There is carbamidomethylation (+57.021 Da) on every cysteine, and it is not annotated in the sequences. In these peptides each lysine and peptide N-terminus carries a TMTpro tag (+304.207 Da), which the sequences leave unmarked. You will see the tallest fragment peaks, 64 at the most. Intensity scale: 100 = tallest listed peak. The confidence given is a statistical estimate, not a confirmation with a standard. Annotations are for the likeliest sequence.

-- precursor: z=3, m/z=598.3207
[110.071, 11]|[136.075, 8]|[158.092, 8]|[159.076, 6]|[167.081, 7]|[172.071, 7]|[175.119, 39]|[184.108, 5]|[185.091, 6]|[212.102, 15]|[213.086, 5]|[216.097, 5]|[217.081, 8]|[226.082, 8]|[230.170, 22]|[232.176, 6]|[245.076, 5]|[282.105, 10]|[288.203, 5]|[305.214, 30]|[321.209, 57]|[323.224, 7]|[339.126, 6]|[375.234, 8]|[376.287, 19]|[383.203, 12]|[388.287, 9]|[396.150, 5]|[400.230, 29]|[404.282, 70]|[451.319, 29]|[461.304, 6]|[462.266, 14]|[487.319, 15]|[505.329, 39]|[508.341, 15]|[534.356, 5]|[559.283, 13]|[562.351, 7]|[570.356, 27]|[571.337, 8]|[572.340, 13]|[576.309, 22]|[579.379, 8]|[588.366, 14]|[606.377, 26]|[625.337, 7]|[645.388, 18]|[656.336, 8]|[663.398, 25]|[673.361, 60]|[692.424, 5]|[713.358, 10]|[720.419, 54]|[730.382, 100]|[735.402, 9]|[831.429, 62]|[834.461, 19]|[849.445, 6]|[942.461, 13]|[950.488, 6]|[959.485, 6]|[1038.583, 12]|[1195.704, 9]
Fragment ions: 158.09 [y1-NH3+]; 159.08 [int. TG]; 172.07 [int. GN]; 175.12 [y1+]; 184.11 [int. PN-CO]; 212.10 [int. PN]; 216.10 [int. TGG]; 288.20 [y2+]; 305.21 [intact tag]; 375.23 [y3+]; 376.29 [a1+]; 404.28 [b1+]; 462.27 [y4+]; 487.32 [b2-H2O+]; 505.33 [b2+]; 559.28 [y5-NH3+]; 576.31 [y5+]; 588.37 [b3-H2O+]; 606.38 [b3+]; 645.39 [b4-H2O+]; 656.34 [y6-NH3+]; 663.40 [b4+]; 673.36 [y6+]; 692.42 [a5+]; 713.36 [y7-NH3+]; 720.42 [b5+]; 730.38 [y7+]; 831.43 [y8+]; 834.46 [b6+]; 942.46 [y9-NH3+]; 959.49 [y9+]
Best match: VTTGGNQTGPNSSIR - confident
Theoretical neutral mass: 1791.9400 Da
Precursor error: +0.2 ppm
Bond coverage: 14 of 14
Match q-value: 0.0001
From protein: Mitochondrial antiviral-signaling protein (Mavs, Q8VCF0)
Location: 372-386
Protein's organism: Mus musculus
Neutral mass: 1791.940 Da
Order not shown by the fragments: none

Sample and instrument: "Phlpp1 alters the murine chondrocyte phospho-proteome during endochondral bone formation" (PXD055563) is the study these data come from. Sampled organism(s): Mus musculus. Recorded for this sample: material: chondrocytes; extract: total protein (unenriched); fraction: 11. Proteolysis was carried out with trypsin. Spectrometer: Orbitrap Fusion Lumos.